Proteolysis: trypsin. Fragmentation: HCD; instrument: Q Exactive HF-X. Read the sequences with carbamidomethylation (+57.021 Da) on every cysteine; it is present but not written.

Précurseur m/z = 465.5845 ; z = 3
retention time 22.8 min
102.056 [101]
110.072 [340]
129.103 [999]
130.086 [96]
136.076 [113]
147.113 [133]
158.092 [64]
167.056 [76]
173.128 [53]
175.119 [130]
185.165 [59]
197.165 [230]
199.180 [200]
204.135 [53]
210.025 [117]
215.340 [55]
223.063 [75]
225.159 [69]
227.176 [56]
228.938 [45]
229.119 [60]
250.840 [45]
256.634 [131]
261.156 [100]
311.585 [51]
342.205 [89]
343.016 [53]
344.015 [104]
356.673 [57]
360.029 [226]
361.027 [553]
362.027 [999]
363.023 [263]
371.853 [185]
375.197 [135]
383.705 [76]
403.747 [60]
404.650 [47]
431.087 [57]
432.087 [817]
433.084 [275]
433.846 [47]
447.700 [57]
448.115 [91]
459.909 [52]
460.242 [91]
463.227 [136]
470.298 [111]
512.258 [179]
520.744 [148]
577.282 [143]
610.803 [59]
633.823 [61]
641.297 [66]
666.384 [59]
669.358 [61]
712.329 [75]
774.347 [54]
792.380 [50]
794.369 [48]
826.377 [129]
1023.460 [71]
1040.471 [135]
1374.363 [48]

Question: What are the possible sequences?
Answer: KIIDVNAEHNNK (confidence 0.99)

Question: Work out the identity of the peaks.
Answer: 147.113 (y1), 261.156 (y2), 375.197 (y3), 512.258 (y4), 256.634 (y4²⁺), 641.297 (y5), 712.329 (y6), 356.673 (y6²⁺), 826.377 (y7), 463.227 (y8²⁺), 1040.471 (y9), 520.744 (y9²⁺), 577.282 (y10²⁺), 633.823 (y11²⁺), 470.298 (b4), 342.205 (b6²⁺), 129.103 (y1-H2O), 130.086 (y1-NH3), 1023.460 (y9-NH3), 225.159 (b2-NH3), 666.384 (b6-NH3), 459.909 (precursor-NH3³⁺), 102.056 (imm E), 110.072 (imm H)

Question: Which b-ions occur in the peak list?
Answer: b4 and b6.

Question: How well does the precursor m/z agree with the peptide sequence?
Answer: Error in ppm: +0.2 (calculated m/z 465.5844).

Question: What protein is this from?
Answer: Uncharacterized protein YGR130C (YGR130C, P53278), residues 493 to 504.